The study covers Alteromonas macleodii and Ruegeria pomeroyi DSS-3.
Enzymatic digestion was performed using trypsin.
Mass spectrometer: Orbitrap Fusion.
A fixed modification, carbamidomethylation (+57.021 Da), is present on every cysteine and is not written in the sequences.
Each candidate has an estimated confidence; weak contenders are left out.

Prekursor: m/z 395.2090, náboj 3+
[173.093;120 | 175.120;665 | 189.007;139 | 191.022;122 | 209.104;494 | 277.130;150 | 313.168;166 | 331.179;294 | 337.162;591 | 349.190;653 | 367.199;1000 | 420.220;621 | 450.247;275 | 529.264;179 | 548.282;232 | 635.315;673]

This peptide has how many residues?
Peptide length = 12 residues.

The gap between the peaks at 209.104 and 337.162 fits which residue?
The spacing comes out at 128.058. That corresponds to glutamine (Q), residue mass 128.059.

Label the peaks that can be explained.
ion	m/z
y1	175.120
y4	420.220
y6	548.282
y7	635.315
b2	209.104
b3	337.162
b4	450.247

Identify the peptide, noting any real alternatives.
  AHQLVSGAGSTR [99%]

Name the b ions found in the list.
b2, b3 and b4.

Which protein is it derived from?
Rieske 2Fe-2S domain protein (SPO1590, Q5LT24, Ruegeria pomeroyi), residues 77 to 88.